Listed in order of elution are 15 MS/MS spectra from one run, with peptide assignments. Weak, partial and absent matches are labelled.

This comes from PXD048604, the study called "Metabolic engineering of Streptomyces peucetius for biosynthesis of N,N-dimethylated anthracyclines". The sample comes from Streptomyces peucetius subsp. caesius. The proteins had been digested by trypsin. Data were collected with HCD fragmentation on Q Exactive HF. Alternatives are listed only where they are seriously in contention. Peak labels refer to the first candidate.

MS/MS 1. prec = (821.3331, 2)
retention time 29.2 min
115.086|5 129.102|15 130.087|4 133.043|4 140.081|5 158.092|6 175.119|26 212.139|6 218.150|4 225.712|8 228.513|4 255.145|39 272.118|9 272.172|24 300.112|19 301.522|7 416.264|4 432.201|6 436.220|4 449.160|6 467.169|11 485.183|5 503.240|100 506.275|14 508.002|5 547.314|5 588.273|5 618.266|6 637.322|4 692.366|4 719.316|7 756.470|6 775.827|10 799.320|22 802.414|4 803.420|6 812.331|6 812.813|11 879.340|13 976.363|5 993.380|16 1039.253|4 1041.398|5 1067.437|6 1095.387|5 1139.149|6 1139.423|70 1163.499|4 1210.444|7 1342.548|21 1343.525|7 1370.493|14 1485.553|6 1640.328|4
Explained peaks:
ion	m/z
y1	175.119
y2	272.172
y3	432.201
y4	503.240
y5	618.266
y6	719.316
y7	879.340
y8	993.380
y11	1342.548
b2	300.112
b9	1139.423
b11	1370.493
y1-NH3	158.092
y2-NH3	255.145
y8-NH3	976.363
b4-NH3	485.183
a2	272.118
precursor-H2O(2+)	812.331
precursor-NH3(2+)	812.813
int(RTTF)	506.275
imm(C(cam))	133.043
Ranking:
1. C[+39.9949]RTTFNC[+57.0215]TDAC[+57.0215]PR, probability 75%

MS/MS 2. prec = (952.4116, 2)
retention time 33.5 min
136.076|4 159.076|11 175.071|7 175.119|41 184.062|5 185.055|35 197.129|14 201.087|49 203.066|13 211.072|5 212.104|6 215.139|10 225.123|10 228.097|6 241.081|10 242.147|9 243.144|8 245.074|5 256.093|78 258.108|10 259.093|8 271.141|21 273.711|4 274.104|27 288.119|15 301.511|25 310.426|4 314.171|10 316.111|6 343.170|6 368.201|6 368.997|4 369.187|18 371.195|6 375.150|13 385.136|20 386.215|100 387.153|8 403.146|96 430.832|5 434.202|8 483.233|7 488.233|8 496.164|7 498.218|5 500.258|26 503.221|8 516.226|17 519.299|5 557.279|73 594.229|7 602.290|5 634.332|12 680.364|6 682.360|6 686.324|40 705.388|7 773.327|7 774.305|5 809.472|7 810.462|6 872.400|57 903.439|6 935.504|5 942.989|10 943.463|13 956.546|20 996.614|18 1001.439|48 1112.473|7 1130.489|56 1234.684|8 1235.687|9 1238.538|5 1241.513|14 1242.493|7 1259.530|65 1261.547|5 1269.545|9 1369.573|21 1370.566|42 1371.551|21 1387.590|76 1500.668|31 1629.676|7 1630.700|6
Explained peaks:
ion	m/z
y1	175.119
y3	386.215
y4	500.258
y5	557.279
y6	686.324
y7	872.400
y8	1001.439
y9	1130.489
y10	1259.530
y11	1387.590
y12	1500.668
b2	203.066
b3	274.104
b4	403.146
b5	516.226
b7	773.327
y3-NH3	369.187
y4-NH3	483.233
y9-H2O	1112.473
y10-H2O	1241.513
y10-NH3	1242.493
y11-H2O	1369.573
y11-NH3	1370.566
b2-H2O	185.055
b3-H2O	256.093
b4-H2O	385.136
b5-H2O	498.218
a2	175.071
a4	375.150
a5	488.233
int(SA)	159.076
int(AE)	201.087
int(NP)	212.104
int(EE-H2O)	241.081
int(QE)	258.108
int(EE)	259.093
int(SAE)	288.119
int(AEI)	314.171
int(EIQ)	371.195
int(QEE)	387.153
Ranking:
1. DSAEIQEEEWEGNPNR isolated at M+1, probability 99%

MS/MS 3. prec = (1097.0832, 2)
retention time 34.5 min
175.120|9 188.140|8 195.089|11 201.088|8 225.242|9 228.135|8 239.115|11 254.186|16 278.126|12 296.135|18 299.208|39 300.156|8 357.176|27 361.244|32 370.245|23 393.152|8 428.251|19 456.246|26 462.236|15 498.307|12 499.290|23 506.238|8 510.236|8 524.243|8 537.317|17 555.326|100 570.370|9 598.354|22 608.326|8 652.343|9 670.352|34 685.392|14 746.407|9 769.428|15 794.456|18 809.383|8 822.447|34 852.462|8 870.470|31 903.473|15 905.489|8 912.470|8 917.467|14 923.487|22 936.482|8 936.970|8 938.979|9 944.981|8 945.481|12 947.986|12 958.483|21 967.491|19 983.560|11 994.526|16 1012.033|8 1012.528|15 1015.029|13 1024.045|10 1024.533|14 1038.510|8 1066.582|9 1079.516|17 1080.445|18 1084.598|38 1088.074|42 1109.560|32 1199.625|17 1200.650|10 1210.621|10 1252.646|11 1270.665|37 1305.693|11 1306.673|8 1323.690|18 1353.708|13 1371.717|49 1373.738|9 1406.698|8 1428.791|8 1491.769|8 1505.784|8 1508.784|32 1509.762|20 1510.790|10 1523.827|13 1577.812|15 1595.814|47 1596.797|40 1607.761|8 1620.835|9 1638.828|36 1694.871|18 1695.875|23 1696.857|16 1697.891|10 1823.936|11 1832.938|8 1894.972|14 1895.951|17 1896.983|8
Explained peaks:
ion	m/z
y3	361.244
y4	498.307
y5	555.326
y6	670.352
y7	769.428
y8	870.470
y9	983.560
y10	1084.598
y11	1199.625
y12	1270.665
y13	1371.717
y14	1508.784
y15	1595.814
y16	1694.871
y17	1823.936
y17(2+)	912.470
y18	1894.972
y18(2+)	947.986
y19(2+)	1012.033
b2	299.208
b3	370.245
b4	499.290
b5	598.354
b6	685.392
b7	822.447
b8	923.487
b9	994.526
b10	1109.560
b11	1210.621
b12	1323.690
b14	1523.827
b15	1638.828
b16	1695.875
b17	1832.938
b18(2+)	967.491
b19(2+)	1024.045
y5-H2O	537.317
y6-H2O	652.343
y8-H2O	852.462
y10-H2O	1066.582
y12-H2O	1252.646
y13-H2O	1353.708
y14-NH3	1491.769
y15-H2O	1577.812
y18-H2O(2+)	938.979
b8-H2O	905.489
b12-H2O	1305.693
b12-NH3	1306.673
b14-H2O	1505.784
b15-H2O	1620.835
b18-H2O(2+)	958.483
b19-H2O(2+)	1015.029
a7	794.456
precursor-H2O(2+)	1088.074
int(GH)	195.089
int(AE)	201.088
int(HT)	239.115
int(GHT-H2O)	278.126
int(GHT)	296.135
int(AEV)	300.156
int(KAEV)	428.251
y19(2+)+i	1012.528
Ranking:
1. [+57.0215]-LKAEVSHTADTITVDGHTIK, probability 90%

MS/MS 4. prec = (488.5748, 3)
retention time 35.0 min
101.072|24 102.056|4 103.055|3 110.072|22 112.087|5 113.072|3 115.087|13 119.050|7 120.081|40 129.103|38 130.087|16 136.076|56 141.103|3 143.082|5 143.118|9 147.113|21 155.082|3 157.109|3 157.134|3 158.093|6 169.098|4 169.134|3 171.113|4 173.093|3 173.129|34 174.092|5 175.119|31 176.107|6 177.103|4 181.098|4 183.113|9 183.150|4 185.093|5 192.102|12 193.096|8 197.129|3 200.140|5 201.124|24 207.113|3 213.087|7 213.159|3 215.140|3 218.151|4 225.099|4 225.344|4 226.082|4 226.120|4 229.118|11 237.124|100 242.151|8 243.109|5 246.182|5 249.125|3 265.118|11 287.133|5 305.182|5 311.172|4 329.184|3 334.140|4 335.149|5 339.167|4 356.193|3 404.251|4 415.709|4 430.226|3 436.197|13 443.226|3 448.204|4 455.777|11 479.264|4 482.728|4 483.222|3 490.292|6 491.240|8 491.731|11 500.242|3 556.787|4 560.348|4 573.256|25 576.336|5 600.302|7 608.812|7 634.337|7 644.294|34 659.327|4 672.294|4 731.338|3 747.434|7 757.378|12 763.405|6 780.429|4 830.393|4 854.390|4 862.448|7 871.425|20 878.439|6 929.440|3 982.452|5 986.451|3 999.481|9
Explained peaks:
ion	m/z
y1	175.119
y2	335.149
y3	436.197
y4	573.256
y4(2+)	287.133
y5	644.294
y6	757.378
y7	871.425
y8	999.481
y8(2+)	500.242
y9(2+)	556.787
y10(2+)	600.302
b2	265.118
y1-H2O	157.109
y1-NH3	158.093
y7-NH3	854.390
y8-NH3	982.452
y8-H2O(2+)	491.240
y8-NH3(2+)	491.731
b3-H2O	334.140
a2	237.124
int(SL-CO)	173.129
int(SL-H2O)	183.113
int(SL)	201.124
int(LQ)	242.151
int(QN)	243.109
int(SLQ-H2O)	311.172
int(SLQ)	329.184
int(LQN)	356.193
int(SLQN)	443.226
imm(Q)	101.072
imm(H)	110.072
imm(R-NH3)	112.087
imm(Y)	136.076
Ranking:
1. TYSLQNLAHTC[+57.0215]R, probability 99%

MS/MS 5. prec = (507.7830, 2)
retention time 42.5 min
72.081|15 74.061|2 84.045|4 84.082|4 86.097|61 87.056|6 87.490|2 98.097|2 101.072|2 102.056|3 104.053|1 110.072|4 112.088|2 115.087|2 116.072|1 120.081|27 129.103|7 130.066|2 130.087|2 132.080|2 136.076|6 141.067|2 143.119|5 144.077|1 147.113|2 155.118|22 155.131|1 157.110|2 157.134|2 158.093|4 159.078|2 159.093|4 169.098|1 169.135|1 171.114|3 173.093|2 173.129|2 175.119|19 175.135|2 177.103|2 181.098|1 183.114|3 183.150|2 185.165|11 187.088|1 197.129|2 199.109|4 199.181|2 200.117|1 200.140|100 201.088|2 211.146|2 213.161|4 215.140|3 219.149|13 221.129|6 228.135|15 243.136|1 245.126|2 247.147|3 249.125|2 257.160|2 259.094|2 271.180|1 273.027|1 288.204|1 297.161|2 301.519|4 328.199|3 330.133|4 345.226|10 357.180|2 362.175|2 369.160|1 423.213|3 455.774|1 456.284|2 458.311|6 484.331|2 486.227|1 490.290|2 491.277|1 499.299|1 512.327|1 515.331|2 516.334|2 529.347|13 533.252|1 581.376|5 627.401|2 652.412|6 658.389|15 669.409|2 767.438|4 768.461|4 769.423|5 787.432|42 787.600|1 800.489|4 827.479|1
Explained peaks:
ion	m/z
y1	175.119
y2	288.204
y3	345.226
y4	458.311
y5	529.347
y6	658.389
y7	787.432
b2	228.135
b3	357.180
y1-H2O	157.110
y1-NH3	158.093
y2-NH3	271.180
y3-NH3	328.199
y7-H2O	769.423
a1	87.056
a2	200.140
int(IG-CO)	143.119
int(IG)	171.114
int(EA-CO)	173.093
int(EA)	201.088
int(IE-CO)	215.140
int(IE)	243.136
int(EE)	259.094
imm(E-H2O)	84.045
imm(L/I)	86.097
imm(E)	102.056
imm(R-NH3)	112.088
Ranking:
1. [+57.0215]-GIEEAIGLR, probability 70%

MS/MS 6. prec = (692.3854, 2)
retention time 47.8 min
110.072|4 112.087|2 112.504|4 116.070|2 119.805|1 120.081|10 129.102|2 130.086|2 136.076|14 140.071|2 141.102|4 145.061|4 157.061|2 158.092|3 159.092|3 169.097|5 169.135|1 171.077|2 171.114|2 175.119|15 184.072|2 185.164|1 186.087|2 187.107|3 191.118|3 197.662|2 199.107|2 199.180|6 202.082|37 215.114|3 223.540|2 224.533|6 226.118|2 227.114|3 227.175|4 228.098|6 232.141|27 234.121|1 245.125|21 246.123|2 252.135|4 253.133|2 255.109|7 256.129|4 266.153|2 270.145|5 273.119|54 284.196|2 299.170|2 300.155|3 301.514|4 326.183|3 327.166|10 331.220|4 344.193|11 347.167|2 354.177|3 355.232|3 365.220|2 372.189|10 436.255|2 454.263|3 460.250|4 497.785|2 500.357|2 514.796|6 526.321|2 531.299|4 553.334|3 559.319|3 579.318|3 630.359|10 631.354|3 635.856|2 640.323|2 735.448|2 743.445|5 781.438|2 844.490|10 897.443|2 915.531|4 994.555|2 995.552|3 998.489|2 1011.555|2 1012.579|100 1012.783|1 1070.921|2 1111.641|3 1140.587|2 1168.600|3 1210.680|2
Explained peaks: -
Ranking: unknown

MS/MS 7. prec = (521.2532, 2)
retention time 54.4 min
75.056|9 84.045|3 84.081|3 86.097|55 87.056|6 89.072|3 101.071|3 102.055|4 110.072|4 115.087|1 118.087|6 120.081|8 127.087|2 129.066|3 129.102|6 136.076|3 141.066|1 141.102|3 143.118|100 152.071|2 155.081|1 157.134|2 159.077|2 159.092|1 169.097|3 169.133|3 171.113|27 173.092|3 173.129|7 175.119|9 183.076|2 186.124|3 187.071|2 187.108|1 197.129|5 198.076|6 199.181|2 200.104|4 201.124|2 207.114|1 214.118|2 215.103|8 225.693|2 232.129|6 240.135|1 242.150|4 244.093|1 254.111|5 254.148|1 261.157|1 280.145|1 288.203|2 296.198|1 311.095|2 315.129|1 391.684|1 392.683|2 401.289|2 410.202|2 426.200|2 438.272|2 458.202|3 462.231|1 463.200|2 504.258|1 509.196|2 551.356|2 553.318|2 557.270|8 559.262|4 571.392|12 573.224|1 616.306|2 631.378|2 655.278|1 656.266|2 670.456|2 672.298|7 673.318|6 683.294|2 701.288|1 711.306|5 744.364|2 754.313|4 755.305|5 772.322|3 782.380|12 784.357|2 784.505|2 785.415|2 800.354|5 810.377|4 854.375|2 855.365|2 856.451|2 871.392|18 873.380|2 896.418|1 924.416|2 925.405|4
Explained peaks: -
Ranking: unassigned

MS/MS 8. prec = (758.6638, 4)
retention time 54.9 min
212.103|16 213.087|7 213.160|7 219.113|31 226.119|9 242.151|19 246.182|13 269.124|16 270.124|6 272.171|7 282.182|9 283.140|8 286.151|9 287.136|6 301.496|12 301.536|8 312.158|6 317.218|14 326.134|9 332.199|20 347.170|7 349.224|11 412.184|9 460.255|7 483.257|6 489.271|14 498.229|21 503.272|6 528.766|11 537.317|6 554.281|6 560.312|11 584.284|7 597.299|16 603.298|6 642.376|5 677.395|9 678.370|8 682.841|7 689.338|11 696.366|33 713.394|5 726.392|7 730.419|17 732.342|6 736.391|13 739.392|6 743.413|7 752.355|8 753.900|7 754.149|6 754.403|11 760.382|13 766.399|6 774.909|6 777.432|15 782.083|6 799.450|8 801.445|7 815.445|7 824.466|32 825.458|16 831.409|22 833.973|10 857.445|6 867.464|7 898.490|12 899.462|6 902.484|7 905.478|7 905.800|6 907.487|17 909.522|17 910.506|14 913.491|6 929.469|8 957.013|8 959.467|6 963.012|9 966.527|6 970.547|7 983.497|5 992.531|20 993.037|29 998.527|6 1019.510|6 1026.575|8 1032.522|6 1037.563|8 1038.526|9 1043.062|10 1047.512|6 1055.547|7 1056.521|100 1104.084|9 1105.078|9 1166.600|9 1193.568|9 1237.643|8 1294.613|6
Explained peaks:
ion	m/z
y2	246.182
y3	317.218
y5	489.271
y10	970.547
y14(2+)	677.395
y16(2+)	777.432
y17(2+)	833.973
y18(2+)	898.490
y19(2+)	963.012
y20(2+)	998.527
y21(2+)	1055.547
y22(2+)	1104.084
y22(3+)	736.391
b2	286.151
b4	498.229
b5	597.299
b6	696.366
b7	824.466
b12(2+)	682.841
b13(2+)	739.392
b14(2+)	774.909
b26(3+)	905.478
y17-NH3(2+)	825.458
b2-NH3	269.124
b6-H2O	678.370
b14-NH3(2+)	766.399
precursor-H2O(4+)	753.900
precursor-NH3(4+)	754.149
int(PLA)	282.182
int(PNA)	283.140
int(PNAE)	412.184
precursor-NH3(4+)+i	754.403
Ranking:
1. ERPDVVKPNAEELAEAVGRPLATVGDAVK isolated at M+1, probability 99%

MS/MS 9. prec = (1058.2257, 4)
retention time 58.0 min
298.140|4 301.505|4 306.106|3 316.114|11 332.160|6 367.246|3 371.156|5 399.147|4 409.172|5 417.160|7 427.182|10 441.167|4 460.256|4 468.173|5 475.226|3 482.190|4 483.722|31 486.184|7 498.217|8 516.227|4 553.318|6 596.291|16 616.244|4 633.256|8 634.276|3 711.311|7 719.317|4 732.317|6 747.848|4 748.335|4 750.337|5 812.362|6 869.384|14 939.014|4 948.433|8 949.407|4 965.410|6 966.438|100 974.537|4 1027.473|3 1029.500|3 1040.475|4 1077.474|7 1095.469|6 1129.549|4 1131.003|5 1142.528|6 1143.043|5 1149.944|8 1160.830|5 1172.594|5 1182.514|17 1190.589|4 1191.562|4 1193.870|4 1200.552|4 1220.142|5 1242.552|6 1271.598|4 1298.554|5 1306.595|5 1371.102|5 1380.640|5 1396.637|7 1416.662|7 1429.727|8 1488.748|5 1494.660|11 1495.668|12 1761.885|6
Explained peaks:
ion	m/z
y6	596.291
y7	711.311
y8	812.362
y9	869.384
y10	966.438
y10(2+)	483.722
y11	1095.469
y12	1182.514
y14	1396.637
b3	316.114
b4	417.160
b7	750.337
b36(3+)	1298.554
y10-H2O	948.433
y10-NH3	949.407
y11-H2O	1077.474
y15-NH3	1494.660
y20-NH3(2+)	1027.473
y23-NH3(2+)	1191.562
b4-H2O	399.147
b5-H2O	486.184
b6-H2O	633.256
b7-H2O	732.317
int(SEPG)	371.156
y15-NH3+i	1495.668
Ranking:
1. DAETSFVETGSEYHFEN[+0.9840]GRLFIADDTLSEPGTDSSSSTK isolated at M+2, probability 85%

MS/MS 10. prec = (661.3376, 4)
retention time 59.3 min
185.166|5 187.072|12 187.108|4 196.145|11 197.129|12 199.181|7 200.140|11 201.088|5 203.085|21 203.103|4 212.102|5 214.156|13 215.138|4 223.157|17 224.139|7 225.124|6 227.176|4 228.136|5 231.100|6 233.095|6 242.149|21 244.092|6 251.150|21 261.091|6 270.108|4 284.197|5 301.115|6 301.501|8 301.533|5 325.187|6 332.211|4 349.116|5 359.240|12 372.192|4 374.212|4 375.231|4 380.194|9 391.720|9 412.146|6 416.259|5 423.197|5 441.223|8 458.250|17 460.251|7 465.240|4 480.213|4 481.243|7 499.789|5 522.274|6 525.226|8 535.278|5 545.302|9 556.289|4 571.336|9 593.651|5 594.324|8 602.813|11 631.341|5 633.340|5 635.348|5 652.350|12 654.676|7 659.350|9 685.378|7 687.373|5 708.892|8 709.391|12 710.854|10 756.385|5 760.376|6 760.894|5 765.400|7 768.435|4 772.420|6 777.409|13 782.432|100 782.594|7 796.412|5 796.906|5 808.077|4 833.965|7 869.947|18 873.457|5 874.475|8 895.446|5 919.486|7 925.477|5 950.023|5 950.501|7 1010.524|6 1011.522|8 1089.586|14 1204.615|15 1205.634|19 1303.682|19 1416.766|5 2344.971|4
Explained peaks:
ion	m/z
y3	458.250
y4	571.336
y5	685.378
y6	782.432
y6(2+)	391.720
y7	919.486
y7(2+)	460.251
y9	1089.586
y9(2+)	545.302
y10	1204.615
y10(2+)	602.813
y11	1303.682
y11(2+)	652.350
y12	1416.766
y12(2+)	708.892
y13(2+)	777.409
y14(2+)	833.965
b2	203.085
y3-NH3	441.223
y6-NH3	765.400
b13-NH3(2+)	710.854
int(GEN)	301.115
int(PNL)	325.187
int(ELH)	380.194
int(N[+0.9840]GLH)	423.197
int(TELH)	481.243
y12(2+)+i	709.391
Ranking:
1. AMEGENLTELHIVN[+0.9840]GLHPNLPWR isolated at M+1, probability 90%

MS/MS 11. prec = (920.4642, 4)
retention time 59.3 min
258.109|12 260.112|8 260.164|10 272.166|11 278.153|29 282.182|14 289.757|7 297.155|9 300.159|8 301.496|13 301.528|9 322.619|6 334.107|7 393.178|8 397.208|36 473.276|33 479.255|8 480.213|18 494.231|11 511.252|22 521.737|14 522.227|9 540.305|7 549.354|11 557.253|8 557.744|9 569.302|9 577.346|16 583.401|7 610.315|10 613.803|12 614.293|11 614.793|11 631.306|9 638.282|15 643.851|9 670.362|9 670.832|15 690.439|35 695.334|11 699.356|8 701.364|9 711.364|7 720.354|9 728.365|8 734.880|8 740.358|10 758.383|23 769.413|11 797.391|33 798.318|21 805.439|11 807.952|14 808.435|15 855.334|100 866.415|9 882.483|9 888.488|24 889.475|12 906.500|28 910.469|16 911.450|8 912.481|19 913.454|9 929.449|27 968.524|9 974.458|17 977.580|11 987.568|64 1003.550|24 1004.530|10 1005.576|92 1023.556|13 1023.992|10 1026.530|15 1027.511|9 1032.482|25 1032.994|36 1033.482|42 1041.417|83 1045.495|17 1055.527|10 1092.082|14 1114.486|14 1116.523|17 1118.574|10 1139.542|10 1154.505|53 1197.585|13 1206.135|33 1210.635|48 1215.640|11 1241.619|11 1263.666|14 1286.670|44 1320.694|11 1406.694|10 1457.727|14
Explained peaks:
ion	m/z
y2	278.153
y3	393.178
y4	480.213
y6	638.282
y7	798.318
y8	855.334
y9	1041.417
y10	1154.505
y19(2+)	1032.994
y21(2+)	1139.542
b6	577.346
b7	690.439
b9	906.500
b10	1005.576
b16(2+)	807.952
b21(2+)	1092.082
y19-H2O(2+)	1023.992
b9-H2O	888.488
b10-H2O	987.568
a6	549.354
a10	977.580
int(PIA)	282.182
int(SDM)	334.107
int(PIAD)	397.208
int(PIADN)	511.252
int(PSRLD)	569.302
Ranking:
1. VVLAGHIDTVPIADNVPSRLDGN[+0.9840]GILWGC[+57.0215]GTSDMK, probability 80%

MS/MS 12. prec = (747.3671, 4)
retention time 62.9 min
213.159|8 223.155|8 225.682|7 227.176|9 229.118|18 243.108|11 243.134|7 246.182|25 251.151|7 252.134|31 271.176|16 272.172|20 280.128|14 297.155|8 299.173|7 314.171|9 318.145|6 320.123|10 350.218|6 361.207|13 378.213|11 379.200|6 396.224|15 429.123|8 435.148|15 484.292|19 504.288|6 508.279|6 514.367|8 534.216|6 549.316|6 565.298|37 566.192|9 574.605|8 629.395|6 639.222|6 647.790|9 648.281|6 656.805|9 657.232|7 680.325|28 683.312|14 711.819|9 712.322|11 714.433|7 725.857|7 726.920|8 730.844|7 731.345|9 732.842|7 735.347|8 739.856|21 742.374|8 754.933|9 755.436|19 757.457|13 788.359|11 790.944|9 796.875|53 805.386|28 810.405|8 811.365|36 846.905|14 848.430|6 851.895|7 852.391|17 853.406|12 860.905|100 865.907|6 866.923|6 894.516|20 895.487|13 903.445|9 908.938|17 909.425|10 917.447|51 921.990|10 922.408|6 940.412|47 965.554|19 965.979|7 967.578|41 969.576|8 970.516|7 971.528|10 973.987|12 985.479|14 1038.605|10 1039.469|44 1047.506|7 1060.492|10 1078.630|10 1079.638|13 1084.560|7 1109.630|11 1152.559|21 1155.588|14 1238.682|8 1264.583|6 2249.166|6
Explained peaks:
ion	m/z
y2	246.182
y3	361.207
y4	508.279
y5	565.298
y6	680.325
y7	811.365
y8	940.412
y9	1039.469
y10	1152.559
b4	299.173
b13	1264.583
b14(2+)	683.312
b15(2+)	739.856
b16(2+)	796.875
b17(2+)	860.905
b18(2+)	917.447
b19(2+)	973.987
y8-H2O	922.408
b15-H2O(2+)	730.844
b15-NH3(2+)	731.345
b16-NH3(2+)	788.359
b17-H2O(2+)	851.895
b17-NH3(2+)	852.391
b18-NH3(2+)	908.938
a4	271.176
int(LV)	213.159
int(LL)	227.176
int(VE)	229.118
int(NQ)	243.108
int(DGF)	320.123
Ranking:
1. GAGLGGGHDEREQTLNQLLVEMDGFDVK isolated at M+1, probability 99%

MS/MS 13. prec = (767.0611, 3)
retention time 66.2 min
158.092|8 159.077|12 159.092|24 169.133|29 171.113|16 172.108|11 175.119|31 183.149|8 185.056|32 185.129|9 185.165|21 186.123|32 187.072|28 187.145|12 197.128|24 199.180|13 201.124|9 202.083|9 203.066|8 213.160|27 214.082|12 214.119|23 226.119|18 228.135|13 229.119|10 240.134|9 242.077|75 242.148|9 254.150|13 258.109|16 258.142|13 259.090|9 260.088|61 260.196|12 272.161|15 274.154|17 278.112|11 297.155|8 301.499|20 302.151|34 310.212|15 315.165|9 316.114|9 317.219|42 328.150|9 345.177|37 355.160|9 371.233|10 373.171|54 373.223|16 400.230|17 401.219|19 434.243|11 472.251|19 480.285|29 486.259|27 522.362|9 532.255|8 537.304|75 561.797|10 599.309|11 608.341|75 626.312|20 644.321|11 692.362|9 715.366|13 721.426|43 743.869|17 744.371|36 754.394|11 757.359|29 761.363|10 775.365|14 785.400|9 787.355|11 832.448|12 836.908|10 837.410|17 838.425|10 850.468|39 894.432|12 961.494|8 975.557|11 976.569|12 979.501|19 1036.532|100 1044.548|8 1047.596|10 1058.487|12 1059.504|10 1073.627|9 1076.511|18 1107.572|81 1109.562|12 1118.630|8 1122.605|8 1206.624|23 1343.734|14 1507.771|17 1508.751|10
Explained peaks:
ion	m/z
y2	260.196
y3	317.219
y4	480.285
y5	537.304
y6	608.341
y7	721.426
y8	850.468
y9	979.501
y10	1036.532
y11	1107.572
y12	1206.624
y15	1507.771
y15(2+)	754.394
b2	203.066
b3	260.088
b4	373.171
b5	486.259
b7	644.321
y8-H2O	832.448
y9-H2O	961.494
b2-H2O	185.056
b3-H2O	242.077
b4-H2O	355.160
b7-H2O	626.312
a4	345.177
int(GT)	159.077
int(GL)	171.113
int(LA)	185.129
int(GE)	187.072
int(VAG)	228.135
int(LAG)	242.148
int(LGT-H2O)	254.150
int(AGE)	258.109
int(EE)	259.090
int(LGT)	272.161
int(GYG)	278.112
int(PGF)	302.151
int(GEE)	316.114
int(PGFV)	401.219
Ranking:
1. DSGLLGTM[+15.9949]PGFVAGEELAGYGLK isolated at M+1, probability 85%

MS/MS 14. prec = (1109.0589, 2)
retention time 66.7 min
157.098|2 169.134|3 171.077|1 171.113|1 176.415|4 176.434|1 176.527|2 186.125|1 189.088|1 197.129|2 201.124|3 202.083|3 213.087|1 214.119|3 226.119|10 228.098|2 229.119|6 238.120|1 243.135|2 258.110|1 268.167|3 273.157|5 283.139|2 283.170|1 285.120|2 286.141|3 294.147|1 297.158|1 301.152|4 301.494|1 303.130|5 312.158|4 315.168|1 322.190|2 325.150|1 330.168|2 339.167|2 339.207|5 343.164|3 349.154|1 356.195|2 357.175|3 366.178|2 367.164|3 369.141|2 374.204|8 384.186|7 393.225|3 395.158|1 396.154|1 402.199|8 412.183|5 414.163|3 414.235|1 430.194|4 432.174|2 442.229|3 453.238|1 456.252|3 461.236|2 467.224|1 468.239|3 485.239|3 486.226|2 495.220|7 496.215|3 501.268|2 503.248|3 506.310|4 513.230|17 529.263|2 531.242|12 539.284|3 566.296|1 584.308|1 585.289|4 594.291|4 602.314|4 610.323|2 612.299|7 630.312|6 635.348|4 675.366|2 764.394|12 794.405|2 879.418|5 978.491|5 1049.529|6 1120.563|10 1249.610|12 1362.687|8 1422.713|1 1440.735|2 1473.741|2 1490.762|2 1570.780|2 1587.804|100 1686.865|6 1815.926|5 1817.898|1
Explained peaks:
ion	m/z
y2	322.190
y3	393.225
y4	506.310
y5	635.348
y6	764.394
y7	879.418
y8	978.491
y9	1049.529
y10	1120.563
y11	1249.610
y12	1362.687
y13	1490.762
y14	1587.804
y14(2+)	794.405
y15	1686.865
y16	1815.926
b2	189.088
b4	303.130
b5	402.199
b6	531.242
b7	630.312
y13-NH3	1473.741
y14-NH3	1570.780
b2-H2O	171.077
b3-H2O	228.098
b4-H2O	285.120
b5-H2O	384.186
b6-H2O	513.230
b7-H2O	612.299
a5	374.204
a6	503.248
a7	602.314
int(GV)	157.098
int(VP-CO)	169.134
int(AV)	171.113
int(VP)	197.129
int(VE-CO)	201.124
int(SGG)	202.083
int(GGV)	214.119
int(PQ)	226.119
int(VE)	229.119
int(IE)	243.135
int(GVE)	286.141
int(SGGV)	301.152
int(GGVE)	343.164
int(AAVD)	357.175
int(QIEA)	442.229
int(PQIEA)	539.284
int(PQIEAA)	610.323
Ranking:
1. TSGGVEVPQIEAAVDEELARF, probability 99%

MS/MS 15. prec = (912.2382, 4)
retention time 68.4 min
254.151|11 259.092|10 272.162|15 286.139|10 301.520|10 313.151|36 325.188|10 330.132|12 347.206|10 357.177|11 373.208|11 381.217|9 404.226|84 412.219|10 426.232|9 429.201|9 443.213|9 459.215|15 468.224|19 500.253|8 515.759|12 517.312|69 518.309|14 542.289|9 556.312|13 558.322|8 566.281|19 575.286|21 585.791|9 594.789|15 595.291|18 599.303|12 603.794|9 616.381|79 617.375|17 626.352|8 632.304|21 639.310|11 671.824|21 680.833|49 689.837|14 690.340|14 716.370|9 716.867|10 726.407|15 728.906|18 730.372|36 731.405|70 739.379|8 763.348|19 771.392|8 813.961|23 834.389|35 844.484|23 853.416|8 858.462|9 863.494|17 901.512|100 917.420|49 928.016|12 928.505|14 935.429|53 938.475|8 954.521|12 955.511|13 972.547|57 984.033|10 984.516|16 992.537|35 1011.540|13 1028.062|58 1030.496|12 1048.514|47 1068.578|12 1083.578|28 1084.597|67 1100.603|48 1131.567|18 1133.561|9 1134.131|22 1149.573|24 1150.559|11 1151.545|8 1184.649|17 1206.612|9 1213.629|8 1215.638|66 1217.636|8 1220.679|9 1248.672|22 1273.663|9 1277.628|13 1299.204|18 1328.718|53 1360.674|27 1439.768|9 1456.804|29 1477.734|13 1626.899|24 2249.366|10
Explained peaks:
ion	m/z
y3	347.206
y4	404.226
y5	517.312
y6	616.381
y7	731.405
y8	844.484
y9	901.512
y10	972.547
y11	1100.603
y12	1215.638
y13	1328.718
y14	1456.804
y14(2+)	728.906
y16	1626.899
y16(2+)	813.961
y17(2+)	863.494
y18(2+)	928.016
y19(2+)	992.537
y20(2+)	1028.062
y21(2+)	1084.597
y22(2+)	1134.131
y23(2+)	1184.649
y25(2+)	1248.672
y26(2+)	1299.204
b6	632.304
b7	763.348
b8	834.389
b9	935.429
b9(2+)	468.224
b10	1048.514
b11	1149.573
b11(2+)	575.286
b12(2+)	603.794
b13	1277.628
b13(2+)	639.310
b14(2+)	689.837
b15	1477.734
b15(2+)	739.379
y10-H2O	954.521
y10-NH3	955.511
y11-NH3	1083.578
y11-NH3(2+)	542.289
y12-H2O(2+)	599.303
y14-NH3	1439.768
y19-NH3(2+)	984.033
b5-NH3	500.253
b9-H2O	917.420
b9-H2O(2+)	459.215
b10-CH4SO	984.516
b10-H2O	1030.496
b10-H2O(2+)	515.759
b11-H2O	1131.567
b11-H2O(2+)	566.281
b12-H2O(2+)	594.789
b12-NH3(2+)	595.291
b13-CH4SO	1213.629
b14-H2O	1360.674
b14-H2O(2+)	680.833
b15-H2O(2+)	730.372
int(LTG-H2O)	254.151
int(EE)	259.092
int(LTG)	272.162
int(LGD)	286.139
int(LDQ)	357.177
int(TLTG)	373.208
int(IAEE)	443.213
b14(2+)+i	690.340
Ranking:
1. KAM[+15.9949]LGDMATLTGATVIAEEVGLKLDQAGLDVLGTAR isolated at M+1, probability 98%